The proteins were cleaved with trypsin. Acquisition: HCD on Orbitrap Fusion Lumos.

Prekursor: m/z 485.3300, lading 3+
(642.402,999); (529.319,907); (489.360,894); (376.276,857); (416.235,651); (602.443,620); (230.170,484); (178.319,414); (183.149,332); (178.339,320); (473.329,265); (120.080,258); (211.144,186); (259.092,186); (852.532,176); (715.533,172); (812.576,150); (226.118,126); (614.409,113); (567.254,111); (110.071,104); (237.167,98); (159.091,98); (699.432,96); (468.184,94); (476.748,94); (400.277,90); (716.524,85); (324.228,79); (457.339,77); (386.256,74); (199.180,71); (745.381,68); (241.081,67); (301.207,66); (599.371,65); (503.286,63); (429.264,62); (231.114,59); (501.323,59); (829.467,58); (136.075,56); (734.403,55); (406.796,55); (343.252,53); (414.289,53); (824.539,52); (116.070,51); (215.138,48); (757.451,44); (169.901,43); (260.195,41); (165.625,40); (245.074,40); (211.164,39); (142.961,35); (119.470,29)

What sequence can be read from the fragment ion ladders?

Precursor (3+) at m/z 485.3300: neutral mass 1452.968 Da.

The y-ion series, read from the C-terminus, with a start of 19.018 (water plus a proton):
y1 376.276: +357.258 = K(+229.16)
y2 489.360: +113.084 = L/I
y3 602.443: +113.083 = L/I
y4 715.533: +113.090 = L/I
y5 812.576: +97.043 = P
From the last y ion to the intact peptide (MH+): 641.40 = an unread stretch

b-ion series, N-terminus onward, starting at 1.007 (a proton):
b1 301.207: +300.200 = A with the terminal +229.16
b2 416.235: +115.028 = D
b3 529.319: +113.084 = L/I
b4 642.402: +113.083 = L/I
b6 852.532: +210.130 = a gap that may be L/I + P (this step gives no order)
Between the last b ion and the whole peptide (MH+ - H2O): 583.43 = an unread stretch

Peptide: [TMT6plex]-ADLIPLLLK[TMT6plex] | calculated mass: 1452.969 Da. The ladders do not distinguish L from I.

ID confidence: 0.99
Fragment ions: {"IP-CO internal": 183.15, "IP internal": 211.14, "intact tag": 230.17, "b1": 301.21, "LIP internal": 324.23, "y1": 376.28, "y5++": 406.80, "b2": 416.24, "y2": 489.36, "a3": 501.32, "b3": 529.32, "y3": 602.44, "a4": 614.41, "b4": 642.40, "y4": 715.53, "y5": 812.58, "a6": 824.54, "b6": 852.53}